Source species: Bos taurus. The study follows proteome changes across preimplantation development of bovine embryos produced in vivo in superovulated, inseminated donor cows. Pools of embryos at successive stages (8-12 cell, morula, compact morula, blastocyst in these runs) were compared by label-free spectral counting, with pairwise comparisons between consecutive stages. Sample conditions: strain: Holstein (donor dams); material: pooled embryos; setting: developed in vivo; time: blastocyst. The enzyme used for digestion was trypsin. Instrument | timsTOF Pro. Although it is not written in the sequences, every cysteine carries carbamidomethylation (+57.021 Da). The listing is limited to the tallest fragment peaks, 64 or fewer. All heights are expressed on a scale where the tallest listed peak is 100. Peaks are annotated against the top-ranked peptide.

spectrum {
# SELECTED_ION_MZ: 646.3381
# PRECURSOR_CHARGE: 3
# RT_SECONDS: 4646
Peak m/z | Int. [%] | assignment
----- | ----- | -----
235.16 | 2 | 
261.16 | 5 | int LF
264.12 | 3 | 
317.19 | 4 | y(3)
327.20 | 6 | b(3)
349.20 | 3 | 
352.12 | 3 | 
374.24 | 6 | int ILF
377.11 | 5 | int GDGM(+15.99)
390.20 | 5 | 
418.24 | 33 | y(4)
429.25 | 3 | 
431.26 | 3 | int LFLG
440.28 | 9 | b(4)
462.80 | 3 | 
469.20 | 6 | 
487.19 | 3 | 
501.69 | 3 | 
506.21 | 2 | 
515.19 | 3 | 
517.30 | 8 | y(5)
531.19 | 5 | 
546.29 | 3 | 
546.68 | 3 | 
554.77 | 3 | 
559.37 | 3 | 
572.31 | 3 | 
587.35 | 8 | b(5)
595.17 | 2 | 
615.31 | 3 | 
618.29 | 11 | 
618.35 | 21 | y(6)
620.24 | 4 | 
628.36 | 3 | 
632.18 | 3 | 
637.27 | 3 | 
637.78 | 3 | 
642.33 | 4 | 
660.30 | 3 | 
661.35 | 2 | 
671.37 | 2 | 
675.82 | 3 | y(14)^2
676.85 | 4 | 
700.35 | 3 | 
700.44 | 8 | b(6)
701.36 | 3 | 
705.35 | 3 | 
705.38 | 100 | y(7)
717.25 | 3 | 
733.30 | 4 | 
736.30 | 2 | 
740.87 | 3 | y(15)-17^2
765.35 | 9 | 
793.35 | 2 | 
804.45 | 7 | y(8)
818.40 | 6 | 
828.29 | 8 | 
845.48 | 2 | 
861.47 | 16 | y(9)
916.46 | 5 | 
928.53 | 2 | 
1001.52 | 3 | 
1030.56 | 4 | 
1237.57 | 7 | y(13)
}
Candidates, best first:
1. NVILFLGDGM(+15.99)GVSTVTAAR 0.99
Modifications: oxidation on M10
Chemical formula: C84H141N23O27S
Calculated mass: 1936.0088 Da
Matched intensity: 60%
Backbone bonds with an ion: 11 of 18
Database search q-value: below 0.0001
Measured neutral mass: 1935.992 Da
Order not shown by the fragments: N1-I3, G7-M10, A17-R19